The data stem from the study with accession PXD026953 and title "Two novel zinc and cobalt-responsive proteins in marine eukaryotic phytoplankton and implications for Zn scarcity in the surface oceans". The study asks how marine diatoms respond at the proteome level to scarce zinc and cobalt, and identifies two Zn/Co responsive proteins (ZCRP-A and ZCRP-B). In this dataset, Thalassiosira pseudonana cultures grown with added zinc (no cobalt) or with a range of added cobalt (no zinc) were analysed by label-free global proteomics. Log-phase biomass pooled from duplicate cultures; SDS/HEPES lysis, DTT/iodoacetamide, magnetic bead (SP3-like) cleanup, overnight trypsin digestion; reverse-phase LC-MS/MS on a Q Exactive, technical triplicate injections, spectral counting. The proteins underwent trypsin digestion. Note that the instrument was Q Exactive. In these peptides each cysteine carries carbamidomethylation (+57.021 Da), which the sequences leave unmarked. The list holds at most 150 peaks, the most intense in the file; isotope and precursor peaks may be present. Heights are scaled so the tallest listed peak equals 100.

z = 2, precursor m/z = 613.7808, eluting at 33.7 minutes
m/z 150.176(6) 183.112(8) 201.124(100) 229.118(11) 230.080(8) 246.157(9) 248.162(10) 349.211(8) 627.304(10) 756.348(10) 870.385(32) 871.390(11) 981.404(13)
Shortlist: {"DLQNEDYTTK": "99%"}
PTMs: none | Chemical formula: C51H79N13O22 | Error: +0.6 ppm | Explained intensity: 82% | Backbone bonds with an ion: 6 of 9 | Protein match: glutamate synthase (ferredoxin) (glsF, B8CE01) | Residues: 288-297 | Residues the ladder does not order: D1-L2, D6-Y7, T9-K10
Ions assigned: 201.12 a2, 229.12 b2, 248.16 y2, 349.21 y3, 627.30 y5, 756.35 y6, 870.39 y7, 871.39 y7 isotope